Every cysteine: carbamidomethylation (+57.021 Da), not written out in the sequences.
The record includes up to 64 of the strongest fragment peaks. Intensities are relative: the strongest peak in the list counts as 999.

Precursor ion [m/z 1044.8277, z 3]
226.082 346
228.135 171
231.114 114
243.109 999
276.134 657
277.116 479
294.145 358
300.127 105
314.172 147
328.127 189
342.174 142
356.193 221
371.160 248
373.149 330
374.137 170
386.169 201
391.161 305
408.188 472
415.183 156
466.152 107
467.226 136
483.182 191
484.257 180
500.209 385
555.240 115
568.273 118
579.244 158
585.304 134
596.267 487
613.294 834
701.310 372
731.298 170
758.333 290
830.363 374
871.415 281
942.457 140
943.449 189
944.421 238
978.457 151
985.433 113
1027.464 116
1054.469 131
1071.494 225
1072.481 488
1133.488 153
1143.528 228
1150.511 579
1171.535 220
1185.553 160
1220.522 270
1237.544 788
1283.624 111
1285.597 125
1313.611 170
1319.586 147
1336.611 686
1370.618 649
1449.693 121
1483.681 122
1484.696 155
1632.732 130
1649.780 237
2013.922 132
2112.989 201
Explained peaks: 294.145 y2 +QF | 408.188 y3 +N | 978.457 y8 | 1150.511 y10 +GD | 1237.544 y11 +S | 1336.611 y12 +V | 1449.693 y13 +I | 1649.780 y15 +AE | 228.135 b2 +IN | 356.193 b3 +Q | 484.257 b5 +GA | 613.294 b6 +E | 1027.464 b10 | 1313.611 b13 +SAQ | 1370.618 b14 +G | 276.134 y2-H2O | 277.116 y2-NH3 | 391.161 y3-NH3 | 1133.488 y10-NH3 | 1220.522 y11-NH3 | 1319.586 y12-NH3 | 1632.732 y15-NH3 | 467.226 b5-NH3 | 596.267 b6-NH3 | 1285.597 a13 | 243.109 int NQ | 314.172 int IAE | 342.174 int VNQ | 386.169 int QGAE | 415.183 int PSET
Interpretation: INQGAEPSETSAQGIAEIVSGDRDAEVNQF - 99%
Bond coverage: 15 of 29 | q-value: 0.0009 | Protein match: Short chain dehydrogenase (BJF96_g10302, A0AA45AH17) | Position in protein: 214-243 | Observed mass: 3131.461 Da | Specificity: one end was not made by the enzyme | Order taken from the database: I1-N2, G4-A5, P7-T10, S11-Q13, A16-E17, G21-D22, R23-V27, Q29-F30

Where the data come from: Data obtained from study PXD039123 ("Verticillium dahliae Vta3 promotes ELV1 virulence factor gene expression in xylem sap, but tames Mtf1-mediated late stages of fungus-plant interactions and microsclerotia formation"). The sample under study is from Verticillium dahliae JR2. Sample conditions: strain: JR2; material: mycelium; medium: potato dextrose medium; time: 5 days growth; extract: GFP-Trap pull-down eluate. The proteins were cleaved with trypsin. Mass spectrometer: Q Exactive HF. The peak lists were processed by MaxQuant, which moves fragments of known charge to their 1+ m/z.